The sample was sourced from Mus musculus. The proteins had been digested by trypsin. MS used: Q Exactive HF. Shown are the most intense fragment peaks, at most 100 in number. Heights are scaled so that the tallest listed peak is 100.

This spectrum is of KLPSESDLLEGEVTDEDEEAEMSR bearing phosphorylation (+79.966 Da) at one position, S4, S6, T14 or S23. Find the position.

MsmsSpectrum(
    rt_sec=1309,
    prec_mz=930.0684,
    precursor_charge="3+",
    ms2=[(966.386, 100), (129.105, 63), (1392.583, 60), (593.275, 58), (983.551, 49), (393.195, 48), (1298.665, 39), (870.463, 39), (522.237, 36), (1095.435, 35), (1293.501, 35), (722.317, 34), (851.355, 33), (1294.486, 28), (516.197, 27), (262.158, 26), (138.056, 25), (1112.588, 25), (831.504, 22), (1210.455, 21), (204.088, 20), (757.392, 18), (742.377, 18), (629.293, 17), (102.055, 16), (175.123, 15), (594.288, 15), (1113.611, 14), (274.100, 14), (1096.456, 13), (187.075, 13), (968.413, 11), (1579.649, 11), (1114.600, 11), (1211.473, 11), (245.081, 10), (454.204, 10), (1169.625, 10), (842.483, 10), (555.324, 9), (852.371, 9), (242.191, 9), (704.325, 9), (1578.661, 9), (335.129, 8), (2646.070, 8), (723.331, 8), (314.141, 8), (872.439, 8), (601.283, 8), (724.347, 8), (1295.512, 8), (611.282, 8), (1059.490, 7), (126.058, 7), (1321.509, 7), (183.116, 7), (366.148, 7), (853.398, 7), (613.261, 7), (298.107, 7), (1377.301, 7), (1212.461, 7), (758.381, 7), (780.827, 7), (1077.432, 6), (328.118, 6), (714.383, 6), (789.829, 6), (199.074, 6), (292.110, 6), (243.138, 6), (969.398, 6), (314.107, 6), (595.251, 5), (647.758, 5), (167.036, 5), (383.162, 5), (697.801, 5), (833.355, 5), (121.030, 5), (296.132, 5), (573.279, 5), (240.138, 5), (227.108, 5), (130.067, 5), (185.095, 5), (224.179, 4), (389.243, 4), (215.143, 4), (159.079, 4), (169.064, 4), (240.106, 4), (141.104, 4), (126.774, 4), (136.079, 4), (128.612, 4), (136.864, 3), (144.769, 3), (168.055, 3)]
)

Site: T14. Peptide: KLPSESDLLEGEVT[+79.9663]DEDEEAEMSR. T14, not S6, is consistent with b8 at 870.463, b9 at 983.551 and b12 at 1298.665. The assignment to T14 agrees with y3 at 393.195, y5 at 593.275 and y8 at 966.386, while the assignment to S23 does not. The signal assigned to b8 at 870.463, b9 at 983.551 and b12 at 1298.665 is compatible with T14 and not with S4.

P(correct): 99%
Fragment annotation: 102.055 [Imm-E], 175.123 [y1], 185.095 [internal-PS], 224.179 [b2-H2O], 242.191 [b2], 262.158 [y2], 393.195 [y3], 516.197 [internal-PSESD], 522.237 [y4], 555.324 [b5], 593.275 [y5], 722.317 [y6], 757.392 [b7], 789.829 [y14-H3PO4^2+], 833.355 [y7-H2O], 851.355 [y7], 870.463 [b8], 966.386 [y8], 969.398 [b17^2+], 983.551 [b9], 1077.432 [y9-H2O], 1095.435 [y9], 1112.588 [b10], 1169.625 [b11], 1210.455 [y10], 1293.501 [y11-H3PO4], 1298.665 [b12], 1392.583 [y12-H3PO4], 1578.661 [y14-H3PO4]